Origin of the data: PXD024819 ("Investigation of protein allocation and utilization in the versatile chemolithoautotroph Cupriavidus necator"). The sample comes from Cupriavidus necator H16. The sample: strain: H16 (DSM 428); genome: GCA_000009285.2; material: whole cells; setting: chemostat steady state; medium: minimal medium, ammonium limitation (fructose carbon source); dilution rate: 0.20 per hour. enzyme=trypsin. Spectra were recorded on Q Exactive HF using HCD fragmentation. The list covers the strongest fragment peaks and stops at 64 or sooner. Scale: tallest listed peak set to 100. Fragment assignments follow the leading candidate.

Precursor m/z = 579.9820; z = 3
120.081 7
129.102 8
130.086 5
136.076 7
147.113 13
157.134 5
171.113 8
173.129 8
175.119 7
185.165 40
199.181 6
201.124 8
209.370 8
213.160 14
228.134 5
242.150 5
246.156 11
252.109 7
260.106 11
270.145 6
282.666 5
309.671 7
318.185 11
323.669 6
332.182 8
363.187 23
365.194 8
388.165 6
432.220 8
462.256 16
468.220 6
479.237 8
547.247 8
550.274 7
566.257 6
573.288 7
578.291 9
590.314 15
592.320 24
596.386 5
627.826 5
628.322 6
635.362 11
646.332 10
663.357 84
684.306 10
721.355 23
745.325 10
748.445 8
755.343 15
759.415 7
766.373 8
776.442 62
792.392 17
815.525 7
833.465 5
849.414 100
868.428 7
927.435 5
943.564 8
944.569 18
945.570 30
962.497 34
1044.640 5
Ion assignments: 849.41 y8; 663.36 b7; 776.44 b8; 962.50 y9; 592.32 b6; 721.36 y6; 363.19 y3; 792.39 y7; 462.26 y4; 590.31 y5; 147.11 y1; 260.11 internal-MQ; 635.36 a7; 646.33 b7-NH3; 332.18 b7^2+; 479.24 b5; 365.19 b4; 171.11 internal-LG; 748.45 a8; 129.10 y1-H2O; 573.29 y5-NH3; 252.11 b3; 759.42 b8-NH3; 388.17 internal-GAMQ; 323.67 b7-NH3^2+; 130.09 y1-NH3; 228.13 internal-IN; 242.15 internal-LGA
Shortlist:
#1 GGHINLAILGAMQVSEK 0.99
PTMs: none
Elemental formula: C75H128N22O23S
Monoisotopic mass: 1736.9243 Da
Error: -0.1 ppm
Bonds covered: 13 of 16
Protein match: CoA transferase subunit B (H16_A1332, Q0KBZ9)
Residues: 94-110
Taxon: Cupriavidus necator
Measured neutral mass: 1736.924 Da
Stretches of unproven order: G1-H3, S15-E16